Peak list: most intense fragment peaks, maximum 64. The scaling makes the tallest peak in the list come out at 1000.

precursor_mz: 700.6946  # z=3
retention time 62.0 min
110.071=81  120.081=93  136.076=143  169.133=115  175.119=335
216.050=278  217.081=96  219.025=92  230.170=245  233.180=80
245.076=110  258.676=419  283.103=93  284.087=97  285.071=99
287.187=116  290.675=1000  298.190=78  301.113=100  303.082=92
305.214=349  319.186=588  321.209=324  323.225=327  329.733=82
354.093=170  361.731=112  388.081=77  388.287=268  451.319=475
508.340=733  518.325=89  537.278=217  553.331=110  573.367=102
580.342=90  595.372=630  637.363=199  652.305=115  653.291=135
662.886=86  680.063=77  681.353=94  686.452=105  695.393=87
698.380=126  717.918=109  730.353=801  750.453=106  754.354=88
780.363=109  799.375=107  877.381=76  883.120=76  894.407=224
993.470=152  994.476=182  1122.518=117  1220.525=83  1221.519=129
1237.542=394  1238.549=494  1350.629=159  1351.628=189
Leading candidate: M(+15.99)K(+304.21)GLIDEVNQDFTNR (confidence 99%)
Precursor error: -1.1 ppm | Matched intensity: 42% | Bond coverage: 11 of 14 | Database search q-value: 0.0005 | Source protein: Fibrinogen alpha chain (FGA, P02671) | Protein positions: 70-84 | Taxon: Homo sapiens | Order not fixed by the main ion series: M1-K2, F12-N14
Interpreted peaks:
110.071=81 [?]  120.081=93 [F immonium]  136.076=143 [?]  169.133=115 [?]  175.119=335 [y1]
216.050=278 [?]  217.081=96 [?]  219.025=92 [?]  230.170=245 [?]  233.180=80 [?]
245.076=110 [?]  258.676=419 [?]  283.103=93 [?]  284.087=97 [?]  285.071=99 [?]
287.187=116 [?]  290.675=1000 [b2^2]  298.190=78 [?]  301.113=100 [?]  303.082=92 [?]
305.214=349 [whole tag]  319.186=588 [b3^2]  321.209=324 [?]  323.225=327 [?]  329.733=82 [?]
354.093=170 [?]  361.731=112 [?]  388.081=77 [?]  388.287=268 [?]  451.319=475 [?]
508.340=733 [?]  518.325=89 [?]  537.278=217 [y4]  553.331=110 [?]  573.367=102 [b3-CH4SO]
580.342=90 [b2]  595.372=630 [?]  637.363=199 [b3]  652.305=115 [y5]  653.291=135 [?]
662.886=86 [?]  680.063=77 [?]  681.353=94 [?]  686.452=105 [b4-CH4SO]  695.393=87 [?]
698.380=126 [?]  717.918=109 [?]  730.353=801 [?]  750.453=106 [b4]  754.354=88 [?]
780.363=109 [y6]  799.375=107 [?]  877.381=76 [y7-NH3]  883.120=76 [?]  894.407=224 [y7]
993.470=152 [y8]  994.476=182 [y8 iso1]  1122.518=117 [y9]  1220.525=83 [y10-NH3]  1221.519=129 [?]
1237.542=394 [y10]  1238.549=494 [y10 iso1]  1350.629=159 [y11]  1351.628=189 [y11 iso1]

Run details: In terms of species, the sample is from Homo sapiens. Peptides were generated by digestion with trypsin. Fragmentation by HCD; spectra measured on Orbitrap Exploris 480.